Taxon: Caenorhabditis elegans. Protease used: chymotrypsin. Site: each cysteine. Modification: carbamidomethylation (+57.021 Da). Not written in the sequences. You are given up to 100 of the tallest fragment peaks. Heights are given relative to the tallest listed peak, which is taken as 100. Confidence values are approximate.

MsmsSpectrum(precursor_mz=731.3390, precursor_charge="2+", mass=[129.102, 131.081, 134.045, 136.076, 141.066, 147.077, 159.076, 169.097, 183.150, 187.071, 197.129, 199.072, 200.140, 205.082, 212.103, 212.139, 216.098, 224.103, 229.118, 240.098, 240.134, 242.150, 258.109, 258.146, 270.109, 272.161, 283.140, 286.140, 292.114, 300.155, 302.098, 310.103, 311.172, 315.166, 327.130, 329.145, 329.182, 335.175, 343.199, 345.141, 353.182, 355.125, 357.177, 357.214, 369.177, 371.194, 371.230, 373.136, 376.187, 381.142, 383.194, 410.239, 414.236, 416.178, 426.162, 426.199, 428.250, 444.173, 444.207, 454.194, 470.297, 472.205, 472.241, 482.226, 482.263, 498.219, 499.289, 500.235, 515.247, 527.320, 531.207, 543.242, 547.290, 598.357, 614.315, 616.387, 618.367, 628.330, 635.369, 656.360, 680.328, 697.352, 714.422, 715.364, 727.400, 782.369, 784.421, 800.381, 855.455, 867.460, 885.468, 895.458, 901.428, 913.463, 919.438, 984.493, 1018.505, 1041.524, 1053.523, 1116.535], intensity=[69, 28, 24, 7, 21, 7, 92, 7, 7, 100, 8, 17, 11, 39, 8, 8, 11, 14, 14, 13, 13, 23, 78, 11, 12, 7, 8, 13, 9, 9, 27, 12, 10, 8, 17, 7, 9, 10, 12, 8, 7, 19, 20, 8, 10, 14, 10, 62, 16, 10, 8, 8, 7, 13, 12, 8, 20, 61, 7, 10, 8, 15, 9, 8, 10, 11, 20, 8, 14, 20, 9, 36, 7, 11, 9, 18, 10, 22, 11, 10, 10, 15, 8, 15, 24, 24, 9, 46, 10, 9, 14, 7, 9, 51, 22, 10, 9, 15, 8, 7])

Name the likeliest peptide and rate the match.
ADADAVKELQESAD
Reliability: 99%

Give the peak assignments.
| m/z | ion |
|---|---|
| 134.045 | y1 |
| 159.076 | a2 |
| 187.071 | b2 |
| 205.082 | y2 |
| 240.098 | b3-H2O |
| 240.134 | internal KE-H2O |
| 242.150 | internal LQ |
| 258.109 | b3 |
| 258.146 | internal KE |
| 286.140 | internal DAV |
| 292.114 | y3 |
| 302.098 | internal DAD |
| 345.141 | a4 |
| 353.182 | internal ELQ-H2O |
| 355.125 | b4-H2O |
| 357.177 | internal ADAV |
| 357.214 | internal VKE |
| 371.194 | internal ELQ |
| 371.230 | internal KEL |
| 373.136 | b4 |
| 414.236 | internal DAVK |
| 416.178 | a5 |
| 426.162 | b5-H2O |
| 428.250 | internal AVKE |
| 444.173 | b5 |
| 470.297 | internal VKEL |
| 499.289 | internal KELQ |
| 500.235 | internal ELQE |
| 515.247 | a6 |
| 531.207 | y5-H2O |
| 543.242 | b6 |
| 782.369 | b8-H2O |
| 800.381 | b8 |
| 885.468 | a9 |
| 895.458 | b9-H2O |
| 901.428 | y8-H2O |
| 913.463 | b9 |
| 919.438 | y8 |
| 1018.505 | y9 |
| 1041.524 | b10 |

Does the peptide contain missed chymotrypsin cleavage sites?
Number missed: 1, directly after L9.